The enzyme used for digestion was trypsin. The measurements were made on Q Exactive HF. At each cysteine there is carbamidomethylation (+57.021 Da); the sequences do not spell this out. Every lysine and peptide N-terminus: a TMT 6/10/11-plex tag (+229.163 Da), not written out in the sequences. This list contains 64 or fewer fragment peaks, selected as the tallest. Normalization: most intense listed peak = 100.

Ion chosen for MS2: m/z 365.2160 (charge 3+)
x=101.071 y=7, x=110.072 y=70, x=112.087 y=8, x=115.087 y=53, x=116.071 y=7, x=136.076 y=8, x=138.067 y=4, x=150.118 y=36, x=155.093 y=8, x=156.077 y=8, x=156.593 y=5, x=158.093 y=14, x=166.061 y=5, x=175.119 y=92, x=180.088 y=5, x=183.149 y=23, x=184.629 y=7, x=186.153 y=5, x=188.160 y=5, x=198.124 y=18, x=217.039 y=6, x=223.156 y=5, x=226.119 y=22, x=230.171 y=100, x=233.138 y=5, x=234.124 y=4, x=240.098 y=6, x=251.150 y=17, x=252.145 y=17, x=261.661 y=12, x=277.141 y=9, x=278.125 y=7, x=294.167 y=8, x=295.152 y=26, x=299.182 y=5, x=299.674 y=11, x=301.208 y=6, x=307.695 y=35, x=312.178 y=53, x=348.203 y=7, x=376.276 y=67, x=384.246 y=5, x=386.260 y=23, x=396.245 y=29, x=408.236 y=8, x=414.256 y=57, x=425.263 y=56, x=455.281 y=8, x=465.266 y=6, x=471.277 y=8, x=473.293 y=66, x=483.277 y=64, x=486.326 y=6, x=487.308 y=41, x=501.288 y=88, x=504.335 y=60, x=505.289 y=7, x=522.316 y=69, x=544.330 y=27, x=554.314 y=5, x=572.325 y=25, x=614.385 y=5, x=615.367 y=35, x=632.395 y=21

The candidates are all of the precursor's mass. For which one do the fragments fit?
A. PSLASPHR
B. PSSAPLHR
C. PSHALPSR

Option B.

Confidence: 99%
Identified fragments: {"cleaved tag": 230.17, "y1": 175.12, "b3": 501.29, "imm H": 110.07, "y4": 522.32, "a3": 473.29, "b3-H2O": 483.28, "b2": 414.26, "y3": 425.26, "y2": 312.18, "b2-H2O": 396.25, "a4": 544.33, "y2-NH3": 295.15, "b4": 572.33, "a2": 386.26, "internal LH": 251.15, "y1-NH3": 158.09, "y4²⁺": 261.66, "y3-NH3": 408.24, "imm R-NH3": 112.09, "y2-H2O": 294.17, "y4-NH3": 505.29, "internal PLH": 348.20, "internal LH-CO": 223.16, "b4-H2O": 554.31, "y2²⁺": 156.59}